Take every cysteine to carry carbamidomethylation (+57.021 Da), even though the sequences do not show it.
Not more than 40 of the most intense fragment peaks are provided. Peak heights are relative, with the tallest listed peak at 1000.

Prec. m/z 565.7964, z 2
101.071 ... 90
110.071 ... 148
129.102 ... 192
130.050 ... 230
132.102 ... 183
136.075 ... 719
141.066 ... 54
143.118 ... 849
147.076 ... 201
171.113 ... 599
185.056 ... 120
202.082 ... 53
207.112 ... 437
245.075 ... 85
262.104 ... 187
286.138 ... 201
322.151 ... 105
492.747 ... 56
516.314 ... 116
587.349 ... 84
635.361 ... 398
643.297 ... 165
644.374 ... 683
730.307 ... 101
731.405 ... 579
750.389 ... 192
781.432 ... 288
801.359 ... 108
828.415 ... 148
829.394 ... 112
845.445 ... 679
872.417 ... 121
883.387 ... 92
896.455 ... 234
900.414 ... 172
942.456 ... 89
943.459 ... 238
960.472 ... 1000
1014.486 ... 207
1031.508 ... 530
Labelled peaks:
- y9, 960.472
- a2, 143.118
- y6, 644.374
- y8, 845.445
- b2, 171.113
- y7, 731.405
- y10, 1031.508
- y10-NH3, 1014.486
- b3, 286.138
- y1, 132.102
- b9, 900.414
- y8-NH3, 828.415
- a9, 872.417
- y4, 516.314
- b9-NH3, 883.387
- y9-H2O, 942.456
- y5, 587.349
- internal NS, 202.082
Proposed peptide: VADNSGAREVL (0.99)
Mods: none | Chemical formula: C46H79N15O18 | Calculated mass: 1129.5728 Da | Mass error: +4.9 ppm | Intensity explained: 59% | Bond coverage: 9 of 10 | Observed mass: 1129.578 Da | Order not fixed by the main ion series: R8-E9

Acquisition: The biological source of the sample is Bacillus subtilis subsp. subtilis str. 168. Sample conditions: strain: 168 trp+; material: cells (intracellular proteins); extract: Lys-C digest; method: Q Exactive, HCD. Fragmented using HCD.